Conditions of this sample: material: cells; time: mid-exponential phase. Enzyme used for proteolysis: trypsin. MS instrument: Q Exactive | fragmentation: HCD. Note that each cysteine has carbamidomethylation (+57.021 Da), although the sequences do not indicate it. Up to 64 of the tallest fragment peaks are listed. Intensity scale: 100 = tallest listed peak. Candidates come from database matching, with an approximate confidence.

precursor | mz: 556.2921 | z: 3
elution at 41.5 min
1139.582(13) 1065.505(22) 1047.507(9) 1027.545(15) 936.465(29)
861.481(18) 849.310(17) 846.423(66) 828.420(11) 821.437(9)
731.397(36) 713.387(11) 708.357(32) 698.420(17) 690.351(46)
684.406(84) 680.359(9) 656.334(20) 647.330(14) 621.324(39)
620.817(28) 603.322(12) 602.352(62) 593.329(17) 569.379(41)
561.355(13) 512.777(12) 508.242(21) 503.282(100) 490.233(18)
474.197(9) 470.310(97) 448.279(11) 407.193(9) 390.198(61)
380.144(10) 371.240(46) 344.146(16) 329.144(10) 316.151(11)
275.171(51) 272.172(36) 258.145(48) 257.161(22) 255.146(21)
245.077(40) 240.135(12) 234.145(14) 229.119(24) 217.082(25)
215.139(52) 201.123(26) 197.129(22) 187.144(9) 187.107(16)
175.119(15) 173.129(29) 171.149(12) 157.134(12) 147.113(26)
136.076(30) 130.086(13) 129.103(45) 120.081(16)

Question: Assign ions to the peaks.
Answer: 147.113 y1 | 275.171 y2 | 390.198 y3 | 503.282 y4 | 602.352 y5 | 731.397 y6 | 846.423 y7 | 407.193 b3 | 508.242 b4 | 621.324 b5 | 708.357 b6 | 821.437 b7 | 936.465 b8 | 1065.505 b9 | 129.103 y1-H2O | 130.086 y1-NH3 | 257.161 y2-H2O | 258.145 y2-NH3 | 713.387 y6-H2O | 828.420 y7-H2O | 490.233 b4-H2O | 690.351 b6-H2O | 1047.507 b9-H2O | 593.329 a5 | 680.359 a6 | 173.129 int. IS-CO | 187.144 int. TI-CO | 197.129 int. TI-H2O | 201.123 int. IS | 215.139 int. TI | 217.082 int. DT | 229.119 int. LD | 245.077 int. DE | 316.151 int. SLD | 344.146 int. DEV | 380.144 int. YDT | 136.076 immonium Y

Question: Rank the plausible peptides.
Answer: KYDTISLDEVLDQK - almost certain, 99%
Probably mixed in: GSTTYMDEVDVVVPR [z=3] - 175.119 y1 | 272.172 y2 | 371.240 y3 | 470.310 y4 | 569.379 y5 | 684.406 y6 | 1027.545 y9